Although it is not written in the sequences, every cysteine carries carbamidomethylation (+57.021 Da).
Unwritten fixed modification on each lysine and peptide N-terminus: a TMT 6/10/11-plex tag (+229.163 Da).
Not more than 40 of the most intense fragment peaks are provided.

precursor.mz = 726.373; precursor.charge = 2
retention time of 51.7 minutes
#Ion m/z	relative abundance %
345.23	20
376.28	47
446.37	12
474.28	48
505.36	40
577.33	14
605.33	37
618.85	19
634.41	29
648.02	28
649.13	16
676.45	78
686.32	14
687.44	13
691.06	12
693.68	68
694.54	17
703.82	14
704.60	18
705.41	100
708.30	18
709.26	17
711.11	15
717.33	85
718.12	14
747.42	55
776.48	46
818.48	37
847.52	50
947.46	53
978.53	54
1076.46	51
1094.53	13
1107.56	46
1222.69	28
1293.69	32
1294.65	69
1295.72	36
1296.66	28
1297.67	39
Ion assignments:
376.28 → y1
505.36 → y2
634.41 → y3
705.41 → y4
776.48 → y5
847.52 → y6
978.53 → y7
1107.56 → y8
345.23 → b1
474.28 → b2
605.33 → b3
676.45 → b4
747.42 → b5
818.48 → b6
947.46 → b7
1076.46 → b8
446.37 → a2
577.33 → a3
717.33 → precursor-H2O^2
Suggested sequence: DEMAAAEEK, confident
Mods: only the fixed ones
Bond coverage: 8 of 8
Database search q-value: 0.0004
Source protein: E3 ubiquitin-protein ligase RNF213 (RNF213, Q63HN8)
Residues: 319-327
Organism: Homo sapiens

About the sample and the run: Source organism: Homo sapiens. Digested with trypsin. MS instrument: Orbitrap Fusion Lumos | fragmentation: CID. Fragments were measured at unit resolution, so match them within 0.5 m/z.